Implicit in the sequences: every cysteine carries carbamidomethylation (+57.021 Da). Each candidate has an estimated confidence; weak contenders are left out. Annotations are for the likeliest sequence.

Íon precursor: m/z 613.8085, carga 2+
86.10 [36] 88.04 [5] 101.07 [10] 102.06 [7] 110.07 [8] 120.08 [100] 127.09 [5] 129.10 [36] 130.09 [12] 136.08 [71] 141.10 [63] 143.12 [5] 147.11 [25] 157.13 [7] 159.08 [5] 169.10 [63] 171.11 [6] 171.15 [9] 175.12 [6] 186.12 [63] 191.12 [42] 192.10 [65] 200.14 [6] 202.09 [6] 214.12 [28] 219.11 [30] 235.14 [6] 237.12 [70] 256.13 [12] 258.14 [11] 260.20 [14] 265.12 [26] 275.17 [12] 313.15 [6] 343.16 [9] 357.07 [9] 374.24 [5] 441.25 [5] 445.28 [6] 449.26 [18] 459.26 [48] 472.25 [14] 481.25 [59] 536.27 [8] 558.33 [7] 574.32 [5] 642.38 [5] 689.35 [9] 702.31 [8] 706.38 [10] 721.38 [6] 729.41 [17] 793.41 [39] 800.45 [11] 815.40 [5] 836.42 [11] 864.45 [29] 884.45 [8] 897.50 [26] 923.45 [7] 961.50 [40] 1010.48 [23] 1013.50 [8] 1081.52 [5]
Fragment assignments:
mz,ion
147.11,y1 +K
275.17,y3 +AG
459.26,y5 +PS
558.33,y6 +V
721.38,y7 +Y
884.45,y8 +Y
1013.50,y9 +E
214.12,b2 +NV
343.16,b3 +E
129.10,y1-H2O
130.09,y1-NH3
258.14,y3-NH3
441.25,y5-H2O
186.12,a2
256.13,int(PSA)
313.15,int(PSAG)
102.06,Imm-E
136.08,Imm-Y
Proposed sequence: NVEYYVPSAGK
Probability: 99%
Modified residues: none; Molecular formula: C56H83N13O18; Calculated mass: 1225.5979 Da; Precursor mass error: +3.7 ppm; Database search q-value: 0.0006; Species: Acetivibrio thermocellus; Observed mass: 1225.602 Da

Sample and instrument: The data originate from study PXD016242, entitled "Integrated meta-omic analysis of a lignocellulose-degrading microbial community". Sample conditions: organism: SEM1b microbial consortium (Ruminiclostridium thermocellum, Coprothermobacter proteolyticus, Methanothermobacter thermautotrophicus and others); material: cells from culture; medium: spruce cellulose medium; time: 38 h. Proteins were proteolysed with trypsin. Mass spectrometer Q Exactive, fragmentation HCD.